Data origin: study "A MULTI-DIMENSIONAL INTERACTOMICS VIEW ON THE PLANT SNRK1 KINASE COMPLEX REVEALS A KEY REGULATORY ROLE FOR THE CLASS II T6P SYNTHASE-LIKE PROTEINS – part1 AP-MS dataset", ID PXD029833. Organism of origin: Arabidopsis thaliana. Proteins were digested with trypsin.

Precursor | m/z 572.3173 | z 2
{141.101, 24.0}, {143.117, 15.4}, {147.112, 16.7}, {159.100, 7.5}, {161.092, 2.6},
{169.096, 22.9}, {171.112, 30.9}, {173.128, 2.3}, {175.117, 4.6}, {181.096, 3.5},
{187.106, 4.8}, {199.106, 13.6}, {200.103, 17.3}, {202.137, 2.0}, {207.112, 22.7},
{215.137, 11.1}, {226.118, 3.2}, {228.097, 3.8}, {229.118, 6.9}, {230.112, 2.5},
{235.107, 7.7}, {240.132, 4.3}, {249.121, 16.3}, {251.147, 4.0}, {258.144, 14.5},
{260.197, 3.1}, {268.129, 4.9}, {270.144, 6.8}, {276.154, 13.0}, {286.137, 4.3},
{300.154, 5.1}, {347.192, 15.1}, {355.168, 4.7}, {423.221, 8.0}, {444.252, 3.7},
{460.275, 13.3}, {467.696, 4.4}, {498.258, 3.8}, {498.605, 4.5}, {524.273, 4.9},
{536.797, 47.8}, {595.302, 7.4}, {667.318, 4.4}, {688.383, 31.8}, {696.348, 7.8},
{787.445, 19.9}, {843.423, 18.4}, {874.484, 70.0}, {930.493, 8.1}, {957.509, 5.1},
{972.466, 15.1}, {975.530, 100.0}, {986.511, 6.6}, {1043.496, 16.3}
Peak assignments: 147.112 -> y1, 276.154 -> y2, 347.192 -> y3, 460.275 -> y4, 688.383 -> y6, 787.445 -> y7, 874.484 -> y8, 975.530 -> y9, 536.797 -> y10^2+, 169.096 -> b2, 270.144 -> b3, 258.144 -> y2-H2O, 957.509 -> y9-H2O, 141.101 -> a2, 171.112 -> internal-PT-CO, 181.096 -> internal-PT-H2O, 187.106 -> internal-SV, 199.106 -> internal-PT, 229.118 -> internal-DL, 268.129 -> internal-PTS-H2O, 286.137 -> internal-PTS
Match: APTSVDLLAEK (99%)
Modified residues: none; Error: +1.5 ppm; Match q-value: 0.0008; Measured neutral mass: 1142.620 Da; Stretches of unproven order: D6-L7